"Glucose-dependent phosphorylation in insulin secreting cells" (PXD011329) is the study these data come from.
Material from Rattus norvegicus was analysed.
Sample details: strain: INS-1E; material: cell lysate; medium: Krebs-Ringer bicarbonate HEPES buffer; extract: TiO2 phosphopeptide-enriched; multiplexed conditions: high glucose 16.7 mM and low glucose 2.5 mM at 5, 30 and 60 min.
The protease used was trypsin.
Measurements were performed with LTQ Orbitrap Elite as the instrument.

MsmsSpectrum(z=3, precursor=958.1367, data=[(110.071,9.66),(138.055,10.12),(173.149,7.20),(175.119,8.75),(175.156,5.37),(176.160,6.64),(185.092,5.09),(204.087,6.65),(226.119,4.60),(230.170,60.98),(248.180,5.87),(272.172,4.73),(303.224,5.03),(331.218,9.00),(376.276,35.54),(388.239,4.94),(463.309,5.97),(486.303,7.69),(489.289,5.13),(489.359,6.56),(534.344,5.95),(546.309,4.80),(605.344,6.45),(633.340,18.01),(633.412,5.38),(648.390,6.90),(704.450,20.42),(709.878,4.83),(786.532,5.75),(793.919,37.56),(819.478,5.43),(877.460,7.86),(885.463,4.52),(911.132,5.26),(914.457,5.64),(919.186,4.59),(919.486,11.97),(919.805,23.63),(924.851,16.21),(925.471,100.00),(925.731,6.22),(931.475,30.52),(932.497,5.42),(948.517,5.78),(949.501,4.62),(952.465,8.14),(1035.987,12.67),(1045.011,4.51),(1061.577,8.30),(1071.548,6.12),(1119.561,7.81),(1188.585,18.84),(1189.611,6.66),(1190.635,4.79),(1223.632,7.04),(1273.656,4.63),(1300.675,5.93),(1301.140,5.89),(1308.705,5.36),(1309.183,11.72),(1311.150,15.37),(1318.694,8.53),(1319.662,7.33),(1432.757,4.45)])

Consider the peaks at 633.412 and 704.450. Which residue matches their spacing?
For a gap of 71.038, the match is alanine (A), with residue mass 71.037.

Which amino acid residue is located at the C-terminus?
The residue is lysine (K).

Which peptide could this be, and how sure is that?
(+229.16)-TGTGSPFAGNS(+79.97)PAREGEQDAGSLK(+229.16), firm

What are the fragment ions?
precursor-H3PO4^3+ (925.471), whole tag (230.170), y13^2+ (793.919), y1 (376.276), y5 (704.450), b11-H3PO4 (1188.585), b5 (633.340), b19-H3PO4^2+ (1035.987), b1 (331.218), precursor-NH3^3+ (952.465), b7 (877.460), b10 (1119.561), y2 (489.359), a5 (605.344), y19-H3PO4^2+ (1071.548), y6 (819.478), y4 (633.412), b3 (489.289), internal SP (185.092), a1 (303.224), b2 (388.239), y11^2+ (709.878), b4 (546.309)

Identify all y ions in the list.
y1, y2, y4, y5, y6, y11 and y13.

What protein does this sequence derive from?
Zinc finger CCCH-type containing 4 (Zc3h4, A0A8I6G746), residues 1267 to 1290 (shared; other genes: 1).

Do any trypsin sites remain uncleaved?
Yes; the enzyme missed 1, after R14.